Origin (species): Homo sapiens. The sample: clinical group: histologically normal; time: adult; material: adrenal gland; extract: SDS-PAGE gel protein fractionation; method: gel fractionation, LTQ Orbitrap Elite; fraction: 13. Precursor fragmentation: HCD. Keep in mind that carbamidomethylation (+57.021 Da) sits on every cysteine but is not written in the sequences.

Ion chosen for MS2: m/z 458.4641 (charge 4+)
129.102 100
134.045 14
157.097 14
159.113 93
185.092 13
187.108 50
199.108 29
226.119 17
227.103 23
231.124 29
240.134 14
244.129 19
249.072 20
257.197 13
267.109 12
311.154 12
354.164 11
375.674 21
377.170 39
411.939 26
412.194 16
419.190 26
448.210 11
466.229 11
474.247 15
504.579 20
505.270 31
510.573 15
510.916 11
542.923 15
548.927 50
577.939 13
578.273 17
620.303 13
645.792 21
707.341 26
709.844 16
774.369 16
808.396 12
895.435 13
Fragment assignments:
| m/z | ion |
|---|---|
| 134.045 | y1 |
| 249.072 | y2 |
| 377.170 | y3 |
| 505.270 | y4 |
| 620.303 | y5 |
| 707.341 | y6 |
| 354.164 | y6++ |
| 448.210 | y8++ |
| 645.792 | y11++ |
| 709.844 | y12++ |
| 548.927 | y14+++ |
| 577.939 | y15+++ |
| 187.108 | b2 |
| 244.129 | y4-H2O++ |
| 159.113 | a2 |
| 578.273 | y15+++ isotope |
Matches:
- VSPEKHEESTSDKKDD (99%)
Molecular formula: C74H119N21O33
Error: -0.3 ppm
Share of listed intensity explained: 47%
Source protein: Lysophosphatidylcholine acyltransferase 2 (LPCAT2, Q7L5N7)
Protein positions: 529-544
Organism: Homo sapiens
Order taken from the database: P3-E4, H6-E8, S9-T10